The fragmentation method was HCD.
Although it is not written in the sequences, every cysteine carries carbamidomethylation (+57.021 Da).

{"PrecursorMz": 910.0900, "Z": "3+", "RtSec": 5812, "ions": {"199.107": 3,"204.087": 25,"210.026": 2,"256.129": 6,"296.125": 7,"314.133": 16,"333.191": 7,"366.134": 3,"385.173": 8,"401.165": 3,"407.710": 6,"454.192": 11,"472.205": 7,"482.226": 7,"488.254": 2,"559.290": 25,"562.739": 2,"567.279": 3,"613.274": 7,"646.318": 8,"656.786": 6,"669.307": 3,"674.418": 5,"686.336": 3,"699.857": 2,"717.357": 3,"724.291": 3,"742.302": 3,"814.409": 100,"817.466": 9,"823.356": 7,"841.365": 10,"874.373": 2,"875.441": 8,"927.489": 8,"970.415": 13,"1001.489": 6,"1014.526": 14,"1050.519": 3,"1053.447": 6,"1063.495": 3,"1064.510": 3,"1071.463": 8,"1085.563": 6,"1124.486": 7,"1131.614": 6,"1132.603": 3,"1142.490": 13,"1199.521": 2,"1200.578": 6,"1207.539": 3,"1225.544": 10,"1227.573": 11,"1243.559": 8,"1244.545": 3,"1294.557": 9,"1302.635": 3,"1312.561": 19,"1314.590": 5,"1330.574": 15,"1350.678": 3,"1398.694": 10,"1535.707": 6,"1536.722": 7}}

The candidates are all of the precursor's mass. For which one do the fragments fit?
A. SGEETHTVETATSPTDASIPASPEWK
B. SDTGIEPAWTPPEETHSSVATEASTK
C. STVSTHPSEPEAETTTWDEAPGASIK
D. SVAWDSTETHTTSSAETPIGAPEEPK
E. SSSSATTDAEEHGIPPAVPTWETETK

A; SGEETHTVETATSPTDASIPASPEWK. For the b and y ions, the match counts are 19 for A, 1 for B, 0 for C, 0 for D and 0 for E.

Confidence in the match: 99%
Annotated peaks:
m/z 199.107: internal PT
m/z 256.129: internal PAS
m/z 296.125: internal PTD-H2O
m/z 314.133: internal PTD
m/z 333.191: y2
m/z 385.173: internal PTDA
m/z 401.165: internal SPTD
m/z 407.710: y7^2+
m/z 472.205: internal PTDAS
m/z 482.226: internal PASPE
m/z 559.290: y4
m/z 562.739: b11-H2O^2+
m/z 613.274: b12-H2O^2+
m/z 646.318: y5
m/z 656.786: b13-H2O^2+
m/z 699.857: y13^2+
m/z 717.357: y6
m/z 724.291: b7-H2O
m/z 742.302: b7
m/z 814.409: y7
m/z 823.356: b8-H2O
m/z 841.365: b8
m/z 927.489: y8
m/z 970.415: b9
m/z 1014.526: y9
m/z 1053.447: b10-H2O
m/z 1071.463: b10
m/z 1085.563: y10
m/z 1124.486: b11-H2O
m/z 1142.490: b11
m/z 1200.578: y11
m/z 1225.544: b12-H2O
m/z 1243.559: b12
m/z 1312.561: b13-H2O
m/z 1330.574: b13
m/z 1398.694: y13